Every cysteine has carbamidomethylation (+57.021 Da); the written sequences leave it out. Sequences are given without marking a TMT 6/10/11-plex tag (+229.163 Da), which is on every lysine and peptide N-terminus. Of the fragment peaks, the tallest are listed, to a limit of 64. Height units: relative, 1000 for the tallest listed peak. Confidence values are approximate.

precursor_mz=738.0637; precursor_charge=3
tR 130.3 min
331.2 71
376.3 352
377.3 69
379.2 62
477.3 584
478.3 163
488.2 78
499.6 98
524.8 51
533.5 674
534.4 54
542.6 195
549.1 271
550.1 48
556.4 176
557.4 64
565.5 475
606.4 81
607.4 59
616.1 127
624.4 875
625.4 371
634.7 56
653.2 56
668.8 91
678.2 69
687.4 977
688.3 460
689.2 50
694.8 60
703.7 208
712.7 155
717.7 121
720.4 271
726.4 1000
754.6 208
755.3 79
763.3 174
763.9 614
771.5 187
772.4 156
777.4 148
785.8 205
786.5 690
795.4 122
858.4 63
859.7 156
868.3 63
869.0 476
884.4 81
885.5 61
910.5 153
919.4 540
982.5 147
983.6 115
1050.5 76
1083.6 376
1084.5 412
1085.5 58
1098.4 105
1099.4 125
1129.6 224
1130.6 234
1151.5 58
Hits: {"TPQMPPTTPSSSFFTK": 0.99}
PTMs: only the fixed ones
Calculated monoisotopic mass: 2211.1651 Da
Explained intensity: 54%
Bonds covered: 9 of 15
Protein: Gamma-interferon-inducible protein 16 (IFI16, Q16666)
Organism: Homo sapiens
Observed mass: 2211.169 Da
Order not fixed by the main ion series: P2-M4, P5-T7, P9-S11
Peak annotations: 331.2 = b1, 376.3 = y1, 377.3 = y1+i, 477.3 = y2, 478.3 = y2+i, 533.5 = b8-18^2, 542.6 = b8^2, 556.4 = b3 or y8-18^2, 565.5 = y8^2, 606.4 = y3-18, 616.1 = y9^2, 624.4 = y3, 625.4 = y3+i, 668.8 = b11-18^2, 687.4 = b4, 688.3 = b4+i, 763.3 = y12^2, 771.5 = y4, 858.4 = y5, 859.7 = b14-18^2, 868.3 = b14^2, 884.4 = y14-17^2 or y14-18^2, 919.4 = b15^2, 982.5 = b7, 983.6 = b7+i, 1083.6 = b8, 1129.6 = y8

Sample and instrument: Species of origin: Homo sapiens. Sample conditions: run type: fraction series; strain: Jurkat; material: cells; health: T-cell acute lymphoblastic leukemia cell line; time: 4 hours; tmt channels: vehicle (DMSO) x3, ALV1 1 µM, ALV2 1 µM; fraction: 3. Cleaved with trypsin. The spectra come from Orbitrap Fusion Lumos, and fragmentation was by CID. Expect fragment mass errors of up to 0.5 m/z.